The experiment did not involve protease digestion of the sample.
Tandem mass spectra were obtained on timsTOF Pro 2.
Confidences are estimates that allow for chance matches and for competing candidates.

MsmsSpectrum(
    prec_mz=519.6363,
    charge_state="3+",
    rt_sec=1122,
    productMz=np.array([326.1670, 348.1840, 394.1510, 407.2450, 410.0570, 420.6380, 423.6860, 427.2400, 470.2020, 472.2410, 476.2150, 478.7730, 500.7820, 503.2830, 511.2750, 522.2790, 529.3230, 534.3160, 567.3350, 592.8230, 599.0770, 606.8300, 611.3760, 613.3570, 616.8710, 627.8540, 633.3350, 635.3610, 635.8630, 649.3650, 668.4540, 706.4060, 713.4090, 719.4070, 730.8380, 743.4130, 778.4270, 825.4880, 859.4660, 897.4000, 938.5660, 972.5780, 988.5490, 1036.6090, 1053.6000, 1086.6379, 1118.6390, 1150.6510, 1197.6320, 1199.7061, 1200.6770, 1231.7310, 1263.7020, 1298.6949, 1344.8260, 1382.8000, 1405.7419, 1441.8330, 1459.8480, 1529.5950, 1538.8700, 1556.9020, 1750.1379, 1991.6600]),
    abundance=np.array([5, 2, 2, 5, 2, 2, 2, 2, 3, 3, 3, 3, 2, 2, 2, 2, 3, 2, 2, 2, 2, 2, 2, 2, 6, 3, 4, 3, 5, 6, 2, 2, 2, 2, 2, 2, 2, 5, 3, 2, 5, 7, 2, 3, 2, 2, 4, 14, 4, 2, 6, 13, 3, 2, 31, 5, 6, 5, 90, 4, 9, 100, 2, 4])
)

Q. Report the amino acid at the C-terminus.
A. K, that is, lysine.

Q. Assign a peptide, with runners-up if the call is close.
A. PDILLRAKQDFLK (almost certain)

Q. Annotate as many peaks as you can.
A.
m/z 326.1670: b3
m/z 407.2450: y3
m/z 503.2830: y8²⁺
m/z 522.2790: y4
m/z 534.3160: b5-H2O
m/z 567.3350: b10-NH3²⁺
m/z 633.3350: y5-NH3
m/z 649.3650: b11²⁺
m/z 778.4270: y6
m/z 988.5490: y8-NH3
m/z 1118.6390: y9
m/z 1150.6510: b10
m/z 1231.7310: y10
m/z 1344.8260: y11
m/z 1441.8330: y12-H2O
m/z 1459.8480: y12
m/z 1556.9020: precursor